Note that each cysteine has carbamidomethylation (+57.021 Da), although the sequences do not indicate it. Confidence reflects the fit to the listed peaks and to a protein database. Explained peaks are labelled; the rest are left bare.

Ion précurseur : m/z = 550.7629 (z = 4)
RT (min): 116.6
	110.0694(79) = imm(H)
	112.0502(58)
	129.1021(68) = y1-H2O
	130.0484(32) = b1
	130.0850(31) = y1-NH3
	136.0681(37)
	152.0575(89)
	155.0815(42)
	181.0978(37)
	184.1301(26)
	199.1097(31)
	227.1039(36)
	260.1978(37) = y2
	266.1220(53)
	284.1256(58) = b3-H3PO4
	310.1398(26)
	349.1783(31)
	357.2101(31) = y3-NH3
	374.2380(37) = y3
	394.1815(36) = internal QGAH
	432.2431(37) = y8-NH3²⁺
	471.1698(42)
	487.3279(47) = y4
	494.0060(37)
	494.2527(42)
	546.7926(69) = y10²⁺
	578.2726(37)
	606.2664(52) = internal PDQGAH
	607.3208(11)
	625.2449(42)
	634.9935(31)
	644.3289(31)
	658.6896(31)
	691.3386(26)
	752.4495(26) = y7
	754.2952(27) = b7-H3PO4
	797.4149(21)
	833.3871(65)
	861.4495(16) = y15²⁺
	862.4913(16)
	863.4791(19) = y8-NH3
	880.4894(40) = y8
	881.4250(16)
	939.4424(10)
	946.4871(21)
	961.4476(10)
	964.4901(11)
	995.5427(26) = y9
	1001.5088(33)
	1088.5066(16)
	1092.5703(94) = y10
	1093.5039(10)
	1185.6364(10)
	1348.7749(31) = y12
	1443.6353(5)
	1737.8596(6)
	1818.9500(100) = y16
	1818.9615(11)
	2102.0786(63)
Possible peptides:
* [+42.0106]-SAT[+79.9663]PEEDKKPDQGAHINLK, 0.80
* [+42.0106]-S[+79.9663]ATPEEDKKPDQGAHINLK, 0.20
The site of the modification is ambiguous.
Protein match: Small ubiquitin-related modifier 2 (SUMO2, Q9FLP6)
Location: 2-20
Taxon: Arabidopsis thaliana

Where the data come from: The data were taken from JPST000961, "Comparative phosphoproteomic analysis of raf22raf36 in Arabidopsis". Material from Arabidopsis thaliana was analysed. Phosphopeptide-enriched protein digests from Arabidopsis plants analysed by LC-MS/MS on a TripleTOF 5600. Peptides were generated by digestion with trypsin. The mass spectrometer used for acquisition was TripleTOF 5600.